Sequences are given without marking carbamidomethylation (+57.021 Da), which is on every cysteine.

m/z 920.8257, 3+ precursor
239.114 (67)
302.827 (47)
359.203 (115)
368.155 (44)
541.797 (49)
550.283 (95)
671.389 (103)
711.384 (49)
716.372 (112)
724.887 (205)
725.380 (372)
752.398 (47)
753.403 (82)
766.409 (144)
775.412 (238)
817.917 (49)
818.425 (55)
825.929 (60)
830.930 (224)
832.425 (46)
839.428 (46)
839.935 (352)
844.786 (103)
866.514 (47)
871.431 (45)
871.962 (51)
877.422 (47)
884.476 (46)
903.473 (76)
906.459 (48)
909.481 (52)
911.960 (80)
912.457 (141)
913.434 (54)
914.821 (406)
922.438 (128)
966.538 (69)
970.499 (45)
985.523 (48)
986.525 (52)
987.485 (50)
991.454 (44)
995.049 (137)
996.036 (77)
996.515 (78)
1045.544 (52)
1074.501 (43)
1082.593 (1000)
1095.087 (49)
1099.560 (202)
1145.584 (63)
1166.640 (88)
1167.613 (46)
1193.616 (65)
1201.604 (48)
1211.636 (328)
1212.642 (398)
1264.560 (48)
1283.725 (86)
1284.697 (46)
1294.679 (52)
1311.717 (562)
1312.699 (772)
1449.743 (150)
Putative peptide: LDLERETIELVHTEPTNVAQLPSR, 90%
Modifications: none
Molecular formula: C119H198N34O41
Calculated mass: 2759.4454 Da
Error: +3.6 ppm
Explained intensity: 75%
Backbone bonds with an ion: 9 of 23
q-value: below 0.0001
Protein: Twinfilin-2 (Twf2, Q9Z0P5)
Species: Mus musculus
Neutral mass: 2759.455 Da
Residues the ladder does not order: L1-D2, L3-E9, P15-V18, A19-L21, P22-R24
Matched peaks:
239.114 (67) internal HT
302.827 (47) unknown
359.203 (115) y3
368.155 (44) internal HTE
541.797 (49) y10++
550.283 (95) b9++
671.389 (103) y6
711.384 (49) unknown
716.372 (112) b12-NH3++
724.887 (205) b12++
725.380 (372) y13++
752.398 (47) unknown
753.403 (82) unknown
766.409 (144) b13-H2O++
775.412 (238) b13++
817.917 (49) unknown
818.425 (55) unknown
825.929 (60) unknown
830.930 (224) b14-H2O++
832.425 (46) unknown
839.428 (46) b7-H2O
839.935 (352) b14++
844.786 (103) y22+++
866.514 (47) unknown
871.431 (45) unknown
871.962 (51) unknown
877.422 (47) unknown
884.476 (46) unknown
903.473 (76) unknown
906.459 (48) unknown
909.481 (52) unknown
911.960 (80) unknown
912.457 (141) unknown
913.434 (54) unknown
914.821 (406) precursor-H2O+++
922.438 (128) unknown
966.538 (69) unknown
970.499 (45) unknown
985.523 (48) unknown
986.525 (52) unknown
987.485 (50) b17-NH3++
991.454 (44) unknown
995.049 (137) unknown
996.036 (77) unknown
996.515 (78) unknown
1045.544 (52) b18++
1074.501 (43) unknown
1082.593 (1000) y10
1095.087 (49) unknown
1099.560 (202) b9
1145.584 (63) unknown
1166.640 (88) unknown
1167.613 (46) unknown
1193.616 (65) y11-H2O
1201.604 (48) y21-NH3++
1211.636 (328) y11
1212.642 (398) b10
1264.560 (48) unknown
1283.725 (86) a11
1284.697 (46) unknown
1294.679 (52) b11-NH3
1311.717 (562) b11
1312.699 (772) y12
1449.743 (150) y13

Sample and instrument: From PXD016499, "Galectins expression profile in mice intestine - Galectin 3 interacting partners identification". The sample under study is from Mus musculus. For digestion, trypsin was used. The fragments were produced by HCD.